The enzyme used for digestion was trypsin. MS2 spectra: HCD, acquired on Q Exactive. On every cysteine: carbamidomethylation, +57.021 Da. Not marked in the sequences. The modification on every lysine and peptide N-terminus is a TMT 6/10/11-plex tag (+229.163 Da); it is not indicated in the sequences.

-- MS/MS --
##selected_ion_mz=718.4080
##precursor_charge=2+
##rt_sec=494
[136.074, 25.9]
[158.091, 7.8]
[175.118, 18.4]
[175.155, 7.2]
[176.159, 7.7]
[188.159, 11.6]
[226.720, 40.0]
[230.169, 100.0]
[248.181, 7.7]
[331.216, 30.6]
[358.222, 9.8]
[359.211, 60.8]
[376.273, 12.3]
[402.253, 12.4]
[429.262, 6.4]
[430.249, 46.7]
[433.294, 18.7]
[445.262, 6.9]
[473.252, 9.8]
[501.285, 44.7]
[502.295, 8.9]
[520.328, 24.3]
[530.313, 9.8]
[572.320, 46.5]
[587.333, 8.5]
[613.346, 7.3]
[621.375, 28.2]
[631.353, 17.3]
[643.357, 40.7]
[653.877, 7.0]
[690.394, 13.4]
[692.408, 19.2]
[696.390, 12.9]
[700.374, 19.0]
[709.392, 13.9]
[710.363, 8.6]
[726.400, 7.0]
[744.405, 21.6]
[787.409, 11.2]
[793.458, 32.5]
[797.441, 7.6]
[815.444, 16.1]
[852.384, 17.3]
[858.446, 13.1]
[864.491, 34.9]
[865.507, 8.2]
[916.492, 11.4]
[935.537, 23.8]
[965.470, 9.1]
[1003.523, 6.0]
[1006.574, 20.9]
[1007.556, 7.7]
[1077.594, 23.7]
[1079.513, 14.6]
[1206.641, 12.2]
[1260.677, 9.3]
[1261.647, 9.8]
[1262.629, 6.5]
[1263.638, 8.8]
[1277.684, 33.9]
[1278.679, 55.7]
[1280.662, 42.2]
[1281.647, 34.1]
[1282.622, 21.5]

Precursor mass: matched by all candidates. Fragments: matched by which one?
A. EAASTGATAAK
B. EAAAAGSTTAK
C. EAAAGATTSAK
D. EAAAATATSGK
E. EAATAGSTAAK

D fits best. b and y ions matched to peaks: 7 for A, 13 for B, 10 for C, 19 for D and 7 for E.

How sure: 0.99
Labelled peaks: cleaved tag at 230.169 | a1 at 331.216 | b1 at 359.211 | y1 at 376.273 | a2 at 402.253 | b2 at 430.249 | y2 at 433.294 | b3 at 501.285 | b3 isotope at 502.295 | y3 at 520.328 | b4 at 572.320 | y4 at 621.375 | b5 at 643.357 | y5 at 692.408 | b6-H2O at 726.400 | b6 at 744.405 | y6 at 793.458 | b7-H2O at 797.441 | b7 at 815.444 | y7 at 864.491 | y7 isotope at 865.507 | b8 at 916.492 | y8 at 935.537 | b9 at 1003.523 | y9 at 1006.574 | y10 at 1077.594
Likely co-fragmented peptide: ENIGGSAYGGQR (2+, m/z 719.36): y1 at 175.118 | b2 at 473.252 | b5 at 700.374 | b6 at 787.409 | y9 at 852.384 | b7 at 858.446 | y10 at 965.470 | y11 at 1079.513